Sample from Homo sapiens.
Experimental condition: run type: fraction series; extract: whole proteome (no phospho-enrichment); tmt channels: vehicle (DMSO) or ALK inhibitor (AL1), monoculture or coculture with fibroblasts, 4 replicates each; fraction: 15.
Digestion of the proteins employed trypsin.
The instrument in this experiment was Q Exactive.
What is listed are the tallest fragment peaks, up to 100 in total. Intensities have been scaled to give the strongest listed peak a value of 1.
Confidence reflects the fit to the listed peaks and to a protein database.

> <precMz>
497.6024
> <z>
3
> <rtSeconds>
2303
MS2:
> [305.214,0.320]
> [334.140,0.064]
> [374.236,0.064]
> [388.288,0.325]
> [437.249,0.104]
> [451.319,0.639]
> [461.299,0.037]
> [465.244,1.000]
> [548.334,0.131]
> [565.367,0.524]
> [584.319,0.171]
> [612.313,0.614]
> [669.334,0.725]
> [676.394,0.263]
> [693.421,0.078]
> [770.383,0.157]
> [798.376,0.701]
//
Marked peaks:
  451.319 y1 +K[TMTpro]
  565.367 y2 +N
  693.421 y3 +Q
  465.244 b1 +[TMTpro]-C[Carbamidomethyl]
  612.313 b2 +F
  669.334 b3 +G
  798.376 b4 +E
  548.334 y2-NH3
  676.394 y3-NH3
  437.249 a1
  584.319 a2
  770.383 a4
  334.140 internal FGE
  305.214 whole tag
Peptide matches:
  [TMTpro]-C[Carbamidomethyl]FGEQNK[TMTpro] - 0.99
Intensity explained: 93%
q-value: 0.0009
Measured neutral mass: 1489.785 Da
Residues the ladder does not order: none